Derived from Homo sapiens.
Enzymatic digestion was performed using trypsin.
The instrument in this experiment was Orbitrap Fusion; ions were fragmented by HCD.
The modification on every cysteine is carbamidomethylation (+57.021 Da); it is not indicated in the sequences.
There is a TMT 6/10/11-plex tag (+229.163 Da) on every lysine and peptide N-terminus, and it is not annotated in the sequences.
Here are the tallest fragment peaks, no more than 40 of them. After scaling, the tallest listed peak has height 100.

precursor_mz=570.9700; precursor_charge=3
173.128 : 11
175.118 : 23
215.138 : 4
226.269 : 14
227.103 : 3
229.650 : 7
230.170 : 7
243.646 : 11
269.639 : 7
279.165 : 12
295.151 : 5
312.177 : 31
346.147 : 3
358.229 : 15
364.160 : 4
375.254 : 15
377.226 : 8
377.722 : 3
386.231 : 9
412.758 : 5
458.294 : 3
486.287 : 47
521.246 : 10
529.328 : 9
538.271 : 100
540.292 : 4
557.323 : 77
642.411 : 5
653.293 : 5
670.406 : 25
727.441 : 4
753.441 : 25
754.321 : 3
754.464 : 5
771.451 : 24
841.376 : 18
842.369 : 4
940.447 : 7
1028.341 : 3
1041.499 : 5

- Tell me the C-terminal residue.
  Arginine, written R.

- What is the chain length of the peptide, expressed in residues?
  Residue count: 13.

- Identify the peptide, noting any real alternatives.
  QQALTVSTDPEHR
Est. probability: 0.99

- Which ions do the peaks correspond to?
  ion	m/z
y1	175.118
y2	312.177
y4	538.271
y4^2	269.639
y5	653.293
y7	841.376
y8	940.447
y9	1041.499
y9^2	521.246
b1	358.229
b2	486.287
b3	557.323
b4	670.406
b5	771.451
y2-17	295.151
b3-17	540.292
b5-18	753.441
a2	458.294
a3	529.328
a4	642.411
internal LT	215.138
internal PE	227.103
internal PEH-18	346.147
internal PEH	364.160
tag ion	230.170